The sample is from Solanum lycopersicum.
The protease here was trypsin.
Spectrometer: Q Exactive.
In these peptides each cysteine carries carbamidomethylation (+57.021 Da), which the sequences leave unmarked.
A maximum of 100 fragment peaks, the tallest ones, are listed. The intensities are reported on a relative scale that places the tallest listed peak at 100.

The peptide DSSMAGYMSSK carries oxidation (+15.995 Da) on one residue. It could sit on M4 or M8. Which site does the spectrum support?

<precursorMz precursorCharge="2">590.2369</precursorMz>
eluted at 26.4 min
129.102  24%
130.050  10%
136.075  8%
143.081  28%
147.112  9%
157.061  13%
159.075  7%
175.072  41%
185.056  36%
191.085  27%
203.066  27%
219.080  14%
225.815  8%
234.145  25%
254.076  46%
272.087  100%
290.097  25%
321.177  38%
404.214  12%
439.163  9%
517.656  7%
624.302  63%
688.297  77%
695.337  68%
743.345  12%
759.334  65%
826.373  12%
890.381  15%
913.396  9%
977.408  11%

Agreement with y6 at 688.297 and y7 at 759.334 is found for M8 but not for M4. Answer: M8 (DSSMAGYM[+15.9949]SSK).

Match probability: 0.99
Interpreted peaks: 129.102 = y1-H2O; 136.075 = imm. Y; 147.112 = y1; 175.072 = a2; 185.056 = b2-H2O; 191.085 = int SM-CO; 203.066 = b2; 219.080 = int SM; 234.145 = y2; 272.087 = b3-H2O; 290.097 = b3; 321.177 = y3; 404.214 = y4-CH4SO; 439.163 = int AGYM[+15.9949]; 624.302 = y6-CH4SO; 688.297 = y6; 695.337 = y7-CH4SO; 759.334 = y7; 826.373 = y8-CH4SO; 890.381 = y8; 977.408 = y9